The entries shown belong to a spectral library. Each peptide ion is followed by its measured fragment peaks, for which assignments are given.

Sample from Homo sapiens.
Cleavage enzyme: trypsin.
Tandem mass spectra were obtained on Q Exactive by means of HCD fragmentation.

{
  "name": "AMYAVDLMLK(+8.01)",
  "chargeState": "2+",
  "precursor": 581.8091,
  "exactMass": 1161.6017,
  "peakList": {"104.053": [128, "immonium M"], "110.072": 120, "120.081": 204, "127.087": 888, "129.103": 54, "136.076": [999, "immonium Y"], "137.104": 55, "137.117": [102, "y1-H2O"], "143.118": [91, "int(AV-CO)"], "147.113": 50, "155.082": 52, "155.127": [146, "y1"], "159.113": 216, "171.113": [88, "int(AV)"], "173.129": 68, "175.090": [631, "a2"], "181.140": 59, "183.150": 72, "185.165": 92, "187.108": 91, "187.145": 73, "201.123": [93, "int(DL-CO)"], "203.085": [252, "b2"], "207.114": [162, "int(YA-CO)"], "213.160": 102, "215.140": 65, "229.120": [61, "int(DL)"], "233.166": 53, "235.108": [125, "int(YA)"], "250.120": 67, "252.180": 90, "261.164": 78, "267.117": 69, "268.210": [117, "y2"], "328.187": [64, "int(VDL)"], "353.219": 89, "360.159": [69, "int(DLM)"], "366.149": [98, "b3"], "371.229": 57, "399.220": 68, "399.254": [56, "y3"], "449.205": [54, "int(YAVD)"], "512.335": [139, "y4"], "523.331": 55, "530.265": 49, "538.311": 169, "562.286": 60, "627.362": [142, "y5"], "678.392": 195, "701.364": 44, "712.369": 62, "712.867": 71, "715.429": 54, "724.412": 123, "726.420": 215, "726.866": 115, "737.455": 48, "758.400": 95, "797.470": [380, "y7"], "838.515": 121, "878.506": 58, "951.601": 98, "960.531": [354, "y8"], "977.493": 77}
}
Estimated confidence: very strong

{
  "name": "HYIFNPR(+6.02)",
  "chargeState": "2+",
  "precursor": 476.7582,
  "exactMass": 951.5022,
  "peakList": {"102.055": 49, "110.072": [999, "immonium H"], "110.080": 25, "117.066": 34, "120.081": [61, "immonium F"], "129.103": 23, "136.076": [336, "immonium Y"], "137.117": 31, "138.066": 65, "143.119": 23, "145.061": 70, "155.127": 30, "157.097": 39, "159.077": 35, "167.082": 26, "169.134": 27, "181.139": [56, "y1"], "183.113": 32, "185.092": 42, "185.165": 47, "187.072": 25, "228.113": 57, "235.145": 68, "239.095": 22, "249.161": [31, "int(YI-CO)"], "250.119": 32, "253.131": 23, "256.130": 24, "261.166": [127, "y2-NH3"], "273.135": [312, "a2"], "274.104": 84, "274.135": 22, "277.154": [20, "int(YI)"], "278.114": 45, "278.191": [66, "y2"], "297.677": 27, "301.130": [232, "b2"], "327.203": 30, "349.701": 26, "368.238": 48, "375.205": [50, "y3-NH3"], "379.240": 31, "396.205": [47, "b3-H2O"], "426.271": 37, "448.251": 43, "462.276": 25, "467.311": 60, "467.755": [21, "precursor-H2O^2"], "539.304": [117, "y4"], "543.329": 26, "561.338": 24, "575.364": 23, "580.394": 76, "652.387": [420, "y5"], "679.458": 65, "698.392": 49, "712.419": 26, "754.473": 23, "755.465": 32, "815.452": [455, "y6"], "824.496": 39, "826.457": 32, "870.467": 28, "971.517": 29}
}
Estimated confidence: very strong

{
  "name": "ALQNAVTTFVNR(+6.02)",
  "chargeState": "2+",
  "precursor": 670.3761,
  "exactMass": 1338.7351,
  "peakList": {"101.072": [968, "immonium Q"], "104.053": 91, "110.072": 107, "136.076": 278, "137.103": 89, "137.116": 121, "155.127": 206, "157.134": [497, "a2"], "172.116": 82, "181.139": [115, "y1"], "184.108": 118, "185.129": [262, "b2"], "195.077": 78, "212.103": 94, "212.149": 126, "217.137": 548, "226.082": 64, "233.129": 93, "242.150": [188, "int(LQ)"], "243.109": [161, "int(QN)"], "245.132": 188, "261.124": 61, "295.182": [128, "y2"], "297.120": 126, "313.187": [155, "b3"], "314.147": [119, "int(QNA)"], "339.248": 68, "357.156": 95, "358.138": 120, "368.193": 68, "373.191": 120, "375.165": 124, "394.249": [99, "y3"], "396.189": 63, "398.229": 152, "427.230": [63, "b4"], "481.241": [87, "b5-NH3"], "498.272": [133, "b5"], "538.786": 174, "541.318": [143, "y4"], "569.308": [291, "y10-H2O^2"], "604.368": 167, "608.367": 221, "613.343": 141, "632.336": 62, "642.369": [244, "y5"], "661.853": 81, "695.396": 84, "699.372": 74, "743.415": [999, "y6"], "751.431": 277, "842.485": [748, "y7"], "864.525": 158, "869.448": 94, "913.521": [334, "y8"], "965.571": 303, "966.517": 640, "974.497": 69, "1010.531": [75, "y9-NH3"], "1027.565": [714, "y9"], "1077.543": 61, "1128.616": 114, "1138.598": [125, "y10-NH3"], "1155.638": 142}
}
Estimated confidence: very strong

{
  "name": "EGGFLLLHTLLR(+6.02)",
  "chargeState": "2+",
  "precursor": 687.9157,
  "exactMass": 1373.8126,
  "peakList": {"102.055": [79, "a1"], "104.054": 75, "110.072": [116, "immonium H"], "120.081": [783, "immonium F"], "120.090": 78, "136.076": 181, "141.066": 66, "143.081": 78, "143.118": 72, "169.062": [79, "b2-H2O"], "177.102": 125, "181.140": [413, "y1"], "183.150": 102, "198.088": 123, "199.180": [98, "int(LL-CO)"], "201.123": 140, "211.144": 87, "227.175": [67, "int(LL)"], "234.126": 61, "244.092": [221, "b3"], "249.125": 70, "261.159": [59, "int(FL)"], "262.119": [109, "int(GGF)"], "282.180": 67, "318.182": [64, "int(GFL)"], "323.211": 199, "343.163": 98, "345.155": 276, "363.165": [251, "a4"], "373.150": [298, "b4-H2O"], "375.202": [72, "int(GGFL)"], "391.162": [223, "b4"], "396.228": 60, "407.304": [73, "y3"], "436.295": [127, "y7^2"], "458.238": 131, "459.227": 98, "476.249": [177, "a5"], "486.233": [220, "b5-H2O"], "492.836": [101, "y8^2"], "493.325": 92, "504.244": [187, "b5"], "508.356": [376, "y4"], "566.365": [66, "y9^2"], "572.303": 68, "589.333": [124, "a6"], "595.379": 64, "617.330": [89, "b6"], "618.347": 64, "621.377": 61, "623.389": [87, "y11^2"], "627.403": [88, "y5-H2O"], "628.394": [59, "y5-NH3"], "645.414": [999, "y5"], "678.909": [220, "precursor-H2O^2"], "758.500": [982, "y6"], "768.444": 73, "777.456": 63, "867.504": 73, "871.584": [922, "y7"], "919.570": 66, "957.572": 80, "984.672": [462, "y8"], "1204.636": 61}
}
Estimated confidence: very strong

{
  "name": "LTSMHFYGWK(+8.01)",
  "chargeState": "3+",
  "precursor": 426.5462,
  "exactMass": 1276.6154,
  "peakList": {"101.006": 190, "104.053": [362, "immonium M"], "110.065": 111, "110.072": [999, "immonium H"], "120.081": [898, "immonium F"], "130.066": 97, "132.081": 95, "136.076": [150, "immonium Y"], "137.104": 352, "137.117": [357, "y1-H2O"], "142.123": 194, "143.082": 191, "143.118": 120, "155.116": 91, "155.127": [526, "y1"], "159.092": [588, "immonium W"], "161.092": [134, "int(TS-CO)"], "167.020": 84, "169.133": 117, "170.060": 241, "173.129": 260, "177.104": 113, "187.144": [383, "a2"], "189.088": [95, "int(TS)"], "191.085": 117, "201.361": 105, "203.127": 271, "215.139": [99, "b2"], "262.119": 151, "267.235": 78, "269.107": [188, "int(MH)"], "288.203": 203, "341.217": 295, "344.228": 146, "356.140": [103, "int(SMH)"], "397.217": 424, "397.708": 127, "398.229": [181, "y3"], "418.230": 105, "423.212": [463, "y6^2"], "443.266": 132, "453.884": 94, "481.760": 96, "488.731": [131, "y7^2"], "514.369": 218, "532.248": [163, "y8^2"], "561.290": [277, "y4"], "582.773": [134, "y9^2"], "607.422": 107, "628.411": 165, "708.361": [451, "y5"], "824.327": 117, "845.414": [248, "y6"]}
}
Estimated confidence: very strong